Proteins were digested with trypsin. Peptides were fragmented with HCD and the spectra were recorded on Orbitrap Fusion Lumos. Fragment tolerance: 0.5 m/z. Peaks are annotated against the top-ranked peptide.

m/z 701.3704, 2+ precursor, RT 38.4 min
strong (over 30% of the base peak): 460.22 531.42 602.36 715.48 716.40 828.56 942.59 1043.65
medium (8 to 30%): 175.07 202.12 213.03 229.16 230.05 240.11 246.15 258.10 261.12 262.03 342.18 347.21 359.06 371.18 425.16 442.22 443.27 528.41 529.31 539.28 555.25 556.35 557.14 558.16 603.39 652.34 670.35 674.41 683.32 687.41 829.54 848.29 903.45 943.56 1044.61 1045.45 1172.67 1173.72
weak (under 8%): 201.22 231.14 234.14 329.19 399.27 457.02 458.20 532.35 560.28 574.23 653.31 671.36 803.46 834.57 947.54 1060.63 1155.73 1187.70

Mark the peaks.
175.07 is y1 | 246.15 is y2 | 347.21 is y3 | 531.42 is y5 | 602.36 is y6 | 715.48 is y7 | 828.56 is y8 | 942.59 is y9 | 1043.65 is y10 | 1172.67 is y11 | 230.05 is b2 | 359.06 is b3 | 574.23 is b5 | 687.41 is b6 | 229.16 is y2-NH3 | 329.19 is y3-H2O | 1155.73 is y11-NH3 | 213.03 is b2-NH3 | 342.18 is b3-NH3 | 442.22 is b4-H2O | 557.14 is b5-NH3 | 670.35 is b6-NH3 | 202.12 is a2 | 460.22 is b4 or y4 | 532.35 is y5 13C | 603.39 is y6 13C | 671.36 is b6-NH3 13C | 716.40 is y7 13C | 829.54 is y8 13C | 943.56 is y9 13C | 1044.61 is y10 13C

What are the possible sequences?
NDETNLIAAITAR, probability 99%

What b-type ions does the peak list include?
b2, b3, b5 and b6.

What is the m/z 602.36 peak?
m/z 602.36 is due to y6, that is, the last 6 residues (AAITAR), charge 1+.